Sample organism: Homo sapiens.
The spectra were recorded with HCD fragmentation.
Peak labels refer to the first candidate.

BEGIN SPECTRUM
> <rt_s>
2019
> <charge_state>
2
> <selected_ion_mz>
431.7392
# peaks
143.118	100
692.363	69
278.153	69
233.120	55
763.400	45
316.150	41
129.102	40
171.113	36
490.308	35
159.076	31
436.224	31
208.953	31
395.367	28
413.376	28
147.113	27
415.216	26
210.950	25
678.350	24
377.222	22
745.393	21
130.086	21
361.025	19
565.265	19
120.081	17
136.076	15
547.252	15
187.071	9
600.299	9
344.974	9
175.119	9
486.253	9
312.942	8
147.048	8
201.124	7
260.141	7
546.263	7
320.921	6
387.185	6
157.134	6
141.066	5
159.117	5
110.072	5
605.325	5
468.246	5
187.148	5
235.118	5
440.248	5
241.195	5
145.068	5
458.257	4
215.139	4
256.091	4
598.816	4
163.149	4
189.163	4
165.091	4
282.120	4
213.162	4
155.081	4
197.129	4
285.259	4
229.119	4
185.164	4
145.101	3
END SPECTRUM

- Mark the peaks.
  143.118 = a2, 692.363 = y6, 278.153 = y2, 763.400 = y7, 316.150 = internal SDL, 129.102 = y1-H2O, 171.113 = b2, 490.308 = y4, 159.076 = internal AS, 147.113 = y1, 415.216 = internal SDLV, 377.222 = y3, 745.393 = y7-H2O, 130.086 = y1-NH3, 486.253 = b5, 201.124 = internal DL-CO, 260.141 = y2-H2O, 387.185 = internal ASDL, 141.066 = internal AS-H2O, 468.246 = b5-H2O, 458.257 = a5, 213.162 = internal LV, 229.119 = internal DL, 185.164 = internal LV-CO

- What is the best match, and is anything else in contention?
  VASDLVMK [99%]

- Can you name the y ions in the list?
  y1, y2, y3, y4, y6 and y7.

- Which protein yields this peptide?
  UDP-glucose:glycoprotein glucosyltransferase 1 (UGGT1, Q9NYU2), residues 942 to 949.